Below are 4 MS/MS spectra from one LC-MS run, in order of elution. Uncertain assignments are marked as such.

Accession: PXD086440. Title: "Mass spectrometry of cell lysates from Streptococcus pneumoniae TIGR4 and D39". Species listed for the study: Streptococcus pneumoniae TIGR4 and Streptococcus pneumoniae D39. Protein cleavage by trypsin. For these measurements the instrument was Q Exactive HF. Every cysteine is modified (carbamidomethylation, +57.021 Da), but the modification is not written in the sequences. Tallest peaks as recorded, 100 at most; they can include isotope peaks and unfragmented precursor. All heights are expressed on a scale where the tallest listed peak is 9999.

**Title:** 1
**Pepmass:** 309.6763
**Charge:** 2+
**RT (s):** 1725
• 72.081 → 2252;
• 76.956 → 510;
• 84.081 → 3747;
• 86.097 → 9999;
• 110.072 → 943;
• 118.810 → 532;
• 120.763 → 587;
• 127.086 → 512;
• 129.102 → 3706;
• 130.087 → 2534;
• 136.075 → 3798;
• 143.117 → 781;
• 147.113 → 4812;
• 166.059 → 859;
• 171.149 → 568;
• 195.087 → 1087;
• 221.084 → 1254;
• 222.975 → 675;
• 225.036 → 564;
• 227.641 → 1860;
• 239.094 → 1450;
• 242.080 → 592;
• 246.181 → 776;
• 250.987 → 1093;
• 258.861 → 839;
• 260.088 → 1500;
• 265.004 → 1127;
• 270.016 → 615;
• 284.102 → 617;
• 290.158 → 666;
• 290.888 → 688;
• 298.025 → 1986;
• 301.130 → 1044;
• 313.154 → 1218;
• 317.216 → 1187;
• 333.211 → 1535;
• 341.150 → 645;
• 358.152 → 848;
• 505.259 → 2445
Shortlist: no peptide assigned
Measured neutral mass: 617.338 Da

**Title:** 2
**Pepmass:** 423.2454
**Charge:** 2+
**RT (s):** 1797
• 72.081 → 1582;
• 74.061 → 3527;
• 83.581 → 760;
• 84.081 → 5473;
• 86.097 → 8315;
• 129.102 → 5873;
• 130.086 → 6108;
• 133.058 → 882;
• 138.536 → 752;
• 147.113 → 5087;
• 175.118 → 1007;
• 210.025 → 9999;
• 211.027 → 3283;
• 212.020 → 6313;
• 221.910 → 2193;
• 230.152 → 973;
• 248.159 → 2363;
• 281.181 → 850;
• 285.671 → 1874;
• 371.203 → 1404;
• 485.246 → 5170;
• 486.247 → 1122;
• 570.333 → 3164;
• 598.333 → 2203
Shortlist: {"VRDNLTK": "85%", "another sequence or form": "15%"}
Mods: none
Theoretical neutral mass: 844.4767 Da
Precursor error: -0.5 ppm
Measured neutral mass: 844.476 Da
Marked peaks: {"147.113": "y1", "248.159": "y2", "371.203": "b3", "485.246": "b4", "598.333": "b5", "129.102": "y1-H2O", "130.086": "y1-NH3", "230.152": "y2-H2O", "570.333": "a5", "72.081": "imm. V", "74.061": "imm. T", "84.081": "imm. K-NH3", "86.097": "imm. L/I", "486.247": "b4 13C"}

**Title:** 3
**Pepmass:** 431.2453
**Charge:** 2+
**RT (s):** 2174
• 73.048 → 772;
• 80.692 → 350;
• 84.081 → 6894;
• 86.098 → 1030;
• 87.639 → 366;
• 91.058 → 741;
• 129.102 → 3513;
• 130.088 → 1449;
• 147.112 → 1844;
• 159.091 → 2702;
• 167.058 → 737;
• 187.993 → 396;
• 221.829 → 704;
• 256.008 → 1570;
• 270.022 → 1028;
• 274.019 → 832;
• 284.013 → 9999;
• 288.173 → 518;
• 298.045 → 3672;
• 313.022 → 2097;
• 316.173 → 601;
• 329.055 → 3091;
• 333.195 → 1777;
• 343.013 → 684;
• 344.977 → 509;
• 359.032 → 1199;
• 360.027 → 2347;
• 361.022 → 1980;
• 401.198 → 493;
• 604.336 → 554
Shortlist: {"KETGIWK": "50%", "another sequence or form": "50%"}
Measured neutral mass: 860.476 Da
Marked peaks: {"147.112": "y1", "333.195": "y2", "604.336": "y5", "129.102": "y1-H2O", "130.088": "y1-NH3", "84.081": "imm. K-NH3", "86.098": "imm. L/I", "159.091": "imm. W"}

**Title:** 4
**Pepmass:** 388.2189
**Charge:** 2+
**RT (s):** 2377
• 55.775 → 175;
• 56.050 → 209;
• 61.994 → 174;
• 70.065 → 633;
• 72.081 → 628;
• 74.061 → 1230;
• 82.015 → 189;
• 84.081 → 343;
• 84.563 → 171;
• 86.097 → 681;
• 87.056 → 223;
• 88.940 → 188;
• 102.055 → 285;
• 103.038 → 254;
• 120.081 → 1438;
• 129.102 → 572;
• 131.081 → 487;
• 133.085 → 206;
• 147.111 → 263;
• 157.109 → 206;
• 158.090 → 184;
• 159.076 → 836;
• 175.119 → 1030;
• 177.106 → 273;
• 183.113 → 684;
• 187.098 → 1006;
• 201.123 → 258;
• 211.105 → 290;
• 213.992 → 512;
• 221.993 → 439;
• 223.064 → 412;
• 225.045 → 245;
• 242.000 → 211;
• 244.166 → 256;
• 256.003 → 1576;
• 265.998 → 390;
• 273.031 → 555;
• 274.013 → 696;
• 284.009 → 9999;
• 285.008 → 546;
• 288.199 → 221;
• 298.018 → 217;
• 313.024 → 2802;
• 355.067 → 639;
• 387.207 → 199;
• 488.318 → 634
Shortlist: {"TGEVTLR": "60%", "another sequence or form": "40%"}
Measured neutral mass: 774.423 Da
Marked peaks: {"175.119": "y1", "288.199": "y2", "488.318": "y4", "159.076": "b2", "157.109": "y1-H2O", "158.090": "y1-NH3", "74.061": "a1", "131.081": "a2", "72.081": "imm. V", "86.097": "imm. L/I", "102.055": "imm. E"}